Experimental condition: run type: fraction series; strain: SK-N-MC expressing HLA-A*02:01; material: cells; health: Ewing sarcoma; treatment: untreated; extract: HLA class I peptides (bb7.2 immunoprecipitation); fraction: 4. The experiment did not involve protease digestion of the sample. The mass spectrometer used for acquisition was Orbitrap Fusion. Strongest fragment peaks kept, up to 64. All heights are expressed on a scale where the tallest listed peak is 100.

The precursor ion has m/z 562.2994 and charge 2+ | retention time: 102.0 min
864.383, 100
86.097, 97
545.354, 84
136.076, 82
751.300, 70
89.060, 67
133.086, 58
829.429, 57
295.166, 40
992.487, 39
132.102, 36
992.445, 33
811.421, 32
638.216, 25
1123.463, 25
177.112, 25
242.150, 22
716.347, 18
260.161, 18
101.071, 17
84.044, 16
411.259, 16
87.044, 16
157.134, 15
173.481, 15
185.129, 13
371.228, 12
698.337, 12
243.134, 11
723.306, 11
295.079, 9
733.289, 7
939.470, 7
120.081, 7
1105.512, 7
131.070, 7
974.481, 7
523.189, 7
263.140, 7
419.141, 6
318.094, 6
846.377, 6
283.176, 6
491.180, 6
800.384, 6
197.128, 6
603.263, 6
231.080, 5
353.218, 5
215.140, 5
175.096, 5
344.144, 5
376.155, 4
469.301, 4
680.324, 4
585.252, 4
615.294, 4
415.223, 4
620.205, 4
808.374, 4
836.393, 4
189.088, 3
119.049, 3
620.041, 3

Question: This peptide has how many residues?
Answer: Residues: 10.

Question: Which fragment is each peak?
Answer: 86.097 (immonium L/I), 132.102 (y1), 136.076 (immonium Y), 157.134 (a2), 185.129 (b2), 295.166 (y2), 318.094 (int. SDD), 344.144 (int. DDL), 419.141 (int. TSDD), 585.252 (b6-H2O), 603.263 (b6), 698.337 (b7-H2O), 716.347 (b7), 811.421 (b8-H2O), 829.429 (b8), 939.470 (y8), 974.481 (b9-H2O), 992.487 (b9)

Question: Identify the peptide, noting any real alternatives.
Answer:
#1 ALTSDDLLYL, 0.99

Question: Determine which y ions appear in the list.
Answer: y1, y2 and y8.

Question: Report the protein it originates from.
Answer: V-type proton ATPase subunit B, brain isoform (ATP6V1B2, P21281), residues 443 to 452.

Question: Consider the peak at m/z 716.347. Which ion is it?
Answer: The ion at m/z 716.347 is b7, corresponding to the first 7 residues (ALTSDDL), charge 1+.